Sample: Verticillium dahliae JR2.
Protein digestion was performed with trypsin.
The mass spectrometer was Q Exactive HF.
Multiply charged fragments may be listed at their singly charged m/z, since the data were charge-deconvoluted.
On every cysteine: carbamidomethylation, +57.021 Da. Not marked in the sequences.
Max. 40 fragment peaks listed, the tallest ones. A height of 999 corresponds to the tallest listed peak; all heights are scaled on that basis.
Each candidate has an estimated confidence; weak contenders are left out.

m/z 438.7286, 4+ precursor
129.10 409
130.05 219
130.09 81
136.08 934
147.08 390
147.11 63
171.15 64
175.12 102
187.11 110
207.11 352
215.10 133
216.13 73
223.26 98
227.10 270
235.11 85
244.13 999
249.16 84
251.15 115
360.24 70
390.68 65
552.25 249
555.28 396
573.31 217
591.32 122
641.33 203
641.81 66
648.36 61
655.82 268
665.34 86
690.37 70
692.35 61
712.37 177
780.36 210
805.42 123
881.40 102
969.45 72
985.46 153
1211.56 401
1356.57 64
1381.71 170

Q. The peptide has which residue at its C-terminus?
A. Glutamine, Q.

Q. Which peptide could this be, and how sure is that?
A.
1. RHEELDTSKDVVVPQ | firm

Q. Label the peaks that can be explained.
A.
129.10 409 n/a
130.05 219 y1-NH3
130.09 81 n/a
136.08 934 n/a
147.08 390 y1
147.11 63 n/a
171.15 64 n/a
175.12 102 n/a
187.11 110 internal DV-CO
207.11 352 n/a
215.10 133 internal DV
216.13 73 internal SK
223.26 98 n/a
227.10 270 y2-NH3
235.11 85 n/a
244.13 999 y2
249.16 84 n/a
251.15 115 n/a
360.24 70 n/a
390.68 65 b6^2
552.25 249 b4
555.28 396 n/a
573.31 217 n/a
591.32 122 n/a
641.33 203 n/a
641.81 66 n/a
648.36 61 n/a
655.82 268 b11^2
665.34 86 b5
690.37 70 n/a
692.35 61 n/a
712.37 177 n/a
780.36 210 b6
805.42 123 n/a
881.40 102 b7
969.45 72 n/a
985.46 153 n/a
1211.56 401 b10
1356.57 64 n/a
1381.71 170 n/a

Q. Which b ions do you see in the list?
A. b4, b5, b6, b7, b10 and b11.

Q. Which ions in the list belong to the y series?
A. y1 and y2.

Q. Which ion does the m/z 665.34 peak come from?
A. The peak at m/z 665.34 belongs to b5, i.e. the first 5 residues (RHEEL), charge 1+.

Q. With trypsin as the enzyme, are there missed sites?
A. Missed sites: 2, after R1 and K9.